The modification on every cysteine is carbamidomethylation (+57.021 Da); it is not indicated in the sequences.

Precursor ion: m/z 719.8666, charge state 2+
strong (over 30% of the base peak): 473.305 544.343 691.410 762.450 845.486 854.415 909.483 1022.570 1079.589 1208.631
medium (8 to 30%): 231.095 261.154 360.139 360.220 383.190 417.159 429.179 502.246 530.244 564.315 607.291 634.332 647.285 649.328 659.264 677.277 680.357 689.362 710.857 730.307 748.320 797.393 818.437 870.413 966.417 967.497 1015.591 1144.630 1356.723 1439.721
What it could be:
- TEEGLM[Oxidation]AFALVNK - confident, 99%
Mods: oxidation on M6
Theoretical neutral mass: 1437.7174 Da
Precursor mass error: +0.9 ppm
Share of listed intensity explained: 77%
Observed mass: 1437.719 Da
Ion assignments: 231.095 b2, 261.154 y2, 360.139 b3, 360.220 y3, 417.159 b4, 473.305 y4, 502.246 a5, 530.244 b5, 544.343 y5, 659.264 b6-H2O, 677.277 b6, 691.410 y6, 710.857 precursor-H2O(2+), 730.307 b7-H2O, 748.320 b7, 762.450 y7, 845.486 y8-CH4SO, 909.483 y8, 966.417 b9, 1015.591 y10-CH4SO, 1022.570 y9, 1079.589 y10, 1144.630 y11-CH4SO, 1208.631 y11

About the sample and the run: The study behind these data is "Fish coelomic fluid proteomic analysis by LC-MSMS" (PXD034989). The enzyme used for digestion was trypsin. Tandem mass spectra were obtained on timsTOF Pro.